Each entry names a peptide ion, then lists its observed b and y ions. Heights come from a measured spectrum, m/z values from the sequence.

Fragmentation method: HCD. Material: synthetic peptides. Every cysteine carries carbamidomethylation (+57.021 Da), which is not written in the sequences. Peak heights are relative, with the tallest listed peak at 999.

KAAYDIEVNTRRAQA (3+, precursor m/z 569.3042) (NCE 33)
200.14 40 b2
271.18 20 b3
458.26 90 y8^2
522.78 20 y9^2
549.27 20 b5
579.32 230 y10^2
636.84 150 y11^2
718.37 280 y12^2
744.90 20 b13^2
753.89 819 y13^2
789.41 999 y14^2
791.39 30 b7

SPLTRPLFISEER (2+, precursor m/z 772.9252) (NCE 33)
175.12 624 y1
185.09 125 b2
304.16 999 y2
555.32 250 b5
990.53 749 y8
1241.69 500 b11
1370.73 250 b12

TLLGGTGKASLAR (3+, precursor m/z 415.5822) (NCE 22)
215.14 150 b2
430.75 40 y9^2
459.26 270 y10^2
515.80 999 y11^2
517.31 20 y5
572.35 50 y12^2